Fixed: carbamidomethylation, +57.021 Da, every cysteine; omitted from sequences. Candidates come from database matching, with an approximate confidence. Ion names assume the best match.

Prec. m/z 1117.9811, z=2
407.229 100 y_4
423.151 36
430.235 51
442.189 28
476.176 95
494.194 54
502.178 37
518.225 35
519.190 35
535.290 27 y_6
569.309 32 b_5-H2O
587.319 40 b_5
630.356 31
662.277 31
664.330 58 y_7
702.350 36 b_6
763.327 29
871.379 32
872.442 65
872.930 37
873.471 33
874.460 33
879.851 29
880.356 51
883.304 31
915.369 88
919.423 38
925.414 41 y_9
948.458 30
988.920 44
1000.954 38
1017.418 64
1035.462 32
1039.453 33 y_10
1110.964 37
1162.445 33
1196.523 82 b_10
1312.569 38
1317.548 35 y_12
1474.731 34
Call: LCSLLDSEDYNTCEGAFGAL
Reliability: 90%
Elemental formula: C94H143N23O36S2
Calculated mass: 2233.9508 Da
Explained intensity: 28%
Bonds covered: 8 of 19
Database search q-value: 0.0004
Protein match: Transportin-1 (TNPO1, Q92973)
Location: 141-160
Taxon: Homo sapiens
Stretches of unproven order: L1-L5, S7-E8, D9-Y10, T12-C13, G15-A16, F17-L20

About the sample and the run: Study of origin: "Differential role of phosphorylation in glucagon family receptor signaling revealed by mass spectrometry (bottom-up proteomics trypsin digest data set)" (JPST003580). Organism(s): Homo sapiens. Proteolysis was carried out with trypsin.